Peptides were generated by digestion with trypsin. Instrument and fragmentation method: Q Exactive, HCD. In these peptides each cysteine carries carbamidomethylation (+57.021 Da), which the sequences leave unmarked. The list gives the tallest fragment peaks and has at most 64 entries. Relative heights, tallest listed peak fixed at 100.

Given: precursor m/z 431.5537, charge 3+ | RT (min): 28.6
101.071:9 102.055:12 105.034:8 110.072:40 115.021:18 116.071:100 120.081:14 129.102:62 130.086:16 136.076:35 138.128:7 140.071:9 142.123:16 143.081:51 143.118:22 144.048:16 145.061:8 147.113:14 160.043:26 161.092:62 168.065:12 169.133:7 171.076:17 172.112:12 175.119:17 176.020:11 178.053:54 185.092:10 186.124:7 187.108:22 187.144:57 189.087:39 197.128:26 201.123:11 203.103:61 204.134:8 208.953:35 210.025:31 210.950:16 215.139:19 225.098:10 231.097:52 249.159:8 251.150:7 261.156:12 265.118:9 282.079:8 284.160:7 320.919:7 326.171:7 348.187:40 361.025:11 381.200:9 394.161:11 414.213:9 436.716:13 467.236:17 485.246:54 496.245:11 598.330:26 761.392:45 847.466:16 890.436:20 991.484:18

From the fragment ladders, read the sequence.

The precursor at m/z 431.5537, charge 3+, has a neutral mass of 1291.639 Da.

In the y series, reading runs from the C-terminus and begins at water plus a proton (19.018):
y1 147.113: +128.095 = K
y2 204.134: +57.021 = G
y3 261.156: +57.022 = G
y4 348.187: +87.031 = S
y5 485.246: +137.059 = H
y6 598.330: +113.084 = L/I
y7 761.392: +163.062 = Y
y8 890.436: +129.044 = E
y9 991.484: +101.048 = T
Remainder from the last y ion to MH+: 301.16 = a gap, not read here

That gives <301.16>TEYLHSGGK; these steps do not settle the rest. L = Leu or Ile.

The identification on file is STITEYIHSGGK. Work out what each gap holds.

301.16 = STI (calculated 301.164)
Calculated mass 1291.641 Da; observed 1291.639 Da.

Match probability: 0.99
Ion assignments:
ion	m/z
imm(E)	102.055
imm(H)	110.072
y1-H2O	129.102
y1-NH3	130.086
imm(Y)	136.076
y1	147.113
a2	161.092
b2-H2O	171.076
y2-H2O	186.124
y2-NH3	187.108
b2	189.087
y2	204.134
y3	261.156
b3-H2O	284.160
y4	348.187
y7²⁺	381.200
int TEY	394.161
int YIH	414.213
y8-H2O²⁺	436.716
y5-H2O	467.236
y5	485.246
y9²⁺	496.245
y6	598.330
y7	761.392
y8	890.436
y9	991.484